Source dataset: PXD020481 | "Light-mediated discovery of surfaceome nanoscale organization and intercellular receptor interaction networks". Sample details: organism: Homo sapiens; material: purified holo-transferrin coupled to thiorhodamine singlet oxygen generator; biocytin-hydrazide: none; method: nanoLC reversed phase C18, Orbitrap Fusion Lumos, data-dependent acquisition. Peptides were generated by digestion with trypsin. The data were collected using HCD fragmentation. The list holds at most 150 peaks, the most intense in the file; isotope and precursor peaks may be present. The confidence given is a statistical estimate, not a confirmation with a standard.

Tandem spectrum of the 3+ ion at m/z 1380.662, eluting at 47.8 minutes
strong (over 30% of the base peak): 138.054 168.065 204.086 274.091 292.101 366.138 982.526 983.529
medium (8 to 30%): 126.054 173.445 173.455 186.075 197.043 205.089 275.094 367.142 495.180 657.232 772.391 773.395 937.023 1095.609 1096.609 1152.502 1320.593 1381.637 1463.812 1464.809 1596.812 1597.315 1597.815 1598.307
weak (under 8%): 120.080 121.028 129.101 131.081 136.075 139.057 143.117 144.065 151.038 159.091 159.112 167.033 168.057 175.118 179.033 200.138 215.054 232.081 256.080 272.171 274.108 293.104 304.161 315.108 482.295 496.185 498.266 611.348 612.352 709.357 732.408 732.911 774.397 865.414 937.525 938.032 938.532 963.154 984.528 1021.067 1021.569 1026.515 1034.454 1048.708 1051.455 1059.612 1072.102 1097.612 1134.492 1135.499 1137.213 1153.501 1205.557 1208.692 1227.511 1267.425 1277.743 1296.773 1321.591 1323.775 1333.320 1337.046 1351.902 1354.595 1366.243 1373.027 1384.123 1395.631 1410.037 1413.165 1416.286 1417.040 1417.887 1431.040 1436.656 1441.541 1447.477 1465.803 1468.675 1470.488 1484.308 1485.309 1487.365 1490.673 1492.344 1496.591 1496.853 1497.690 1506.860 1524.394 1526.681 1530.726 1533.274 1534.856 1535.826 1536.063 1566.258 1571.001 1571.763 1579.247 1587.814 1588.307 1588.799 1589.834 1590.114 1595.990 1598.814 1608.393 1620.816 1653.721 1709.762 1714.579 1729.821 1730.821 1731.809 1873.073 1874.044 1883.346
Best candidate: IEETTM[+15.9949]TTQTPAPIQAPSAILPLPGQSVER, carrying O-linked sugar of composition HexNAc1Hex1NeuAc2 (+947.323 Da) at an undetermined site (90%)
Measured neutral mass: 4138.964 Da
Ions assigned:
138.054 → ox HexNAc fragment
139.057 → ox HexNAc fragment iso1
144.065 → ox HexNAc fragment
168.065 → ox HexNAc-2H2O
175.118 → y1
186.075 → ox HexNAc-H2O
204.086 → ox HexNAc
205.089 → ox HexNAc iso1
274.091 → ox NeuAc-H2O
275.094 → ox NeuAc-H2O iso1
292.101 → ox NeuAc
293.104 → ox NeuAc iso1
304.161 → y2
366.138 → ox HexHexNAc
367.142 → ox HexHexNAc iso1
482.295 → int PSAIL
657.232 → ox HexHexNAcNeuAc
732.408 → y14^2
732.911 → y14^2 iso1
772.391 → y7
773.395 → y7 iso1
774.397 → y7 iso2
937.023 → y18^2
937.525 → y18^2 iso1
938.032 → y18^2 iso2
938.532 → y18^2 iso3
982.526 → y9
983.529 → y9 iso1
984.528 → y9 iso2
1021.067 → y20^2
1021.569 → y20^2 iso1
1051.455 → b9
1095.609 → y10
1096.609 → y10 iso1
1097.612 → y10 iso2
1134.492 → b10-H2O
1135.499 → b10-H2O iso1
1152.502 → b10
1153.501 → b10 iso1
1208.692 → y11
1320.593 → b12
1321.591 → b12 iso1
1463.812 → y14
1464.809 → y14 iso1
1465.803 → y14 iso2
1530.726 → b14
1534.856 → y15
1596.812 → Y0^2
1597.315 → Y0^2 iso1
1597.815 → Y0^2 iso2
1598.307 → Y0^2 iso3
1729.821 → b16
1730.821 → b16 iso1